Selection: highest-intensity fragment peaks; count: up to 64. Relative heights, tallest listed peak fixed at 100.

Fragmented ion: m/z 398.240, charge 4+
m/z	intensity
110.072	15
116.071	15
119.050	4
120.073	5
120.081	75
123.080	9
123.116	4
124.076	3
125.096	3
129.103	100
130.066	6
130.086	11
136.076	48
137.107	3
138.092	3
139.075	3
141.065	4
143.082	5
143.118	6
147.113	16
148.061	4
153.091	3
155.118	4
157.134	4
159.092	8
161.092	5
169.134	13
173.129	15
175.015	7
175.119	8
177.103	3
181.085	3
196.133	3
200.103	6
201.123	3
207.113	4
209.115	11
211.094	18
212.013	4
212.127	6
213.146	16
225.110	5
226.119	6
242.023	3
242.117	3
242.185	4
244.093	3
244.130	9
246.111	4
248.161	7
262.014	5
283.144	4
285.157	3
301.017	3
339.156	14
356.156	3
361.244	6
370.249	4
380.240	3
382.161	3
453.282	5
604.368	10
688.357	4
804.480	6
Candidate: LKLAGM(+15.99)GVSIDKLTK
Estimated probability: 90%
Modified residues: oxidation on M6
Elemental formula: C70H128N18O21S
Calculated monoisotopic mass: 1588.9222 Da
Matched intensity: 31%
Backbone bonds with an ion: 6 of 14
Protein match: Adenosylhomocysteinase (ahcY, A0A0K2G8F8)
Species: Nitrospira moscoviensis
Order not shown by the fragments: L1-K2, L3-V8, S9-I10, D11-K12
Matched peaks: {"116.071": "y2-NH3 2+", "129.103": "y1-H2O", "130.086": "y1-NH3", "147.113": "y1", "169.134": "b3-H2O 2+", "242.185": "b2", "248.161": "y2", "361.244": "y3", "604.368": "y5", "804.480": "y7"}

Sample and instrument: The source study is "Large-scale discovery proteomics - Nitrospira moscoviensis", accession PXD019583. This sample is of Nitrospira moscoviensis origin. Sample conditions: strain: M-1; genome: NZ_CP011801.1; material: cells; medium: NOB mineral salts medium with nitrite; setting: membrane bioreactor, steady state; extract: membrane protein fraction (DDM solubilised). The proteins had been digested by trypsin. Measurements were performed with Q Exactive as the instrument.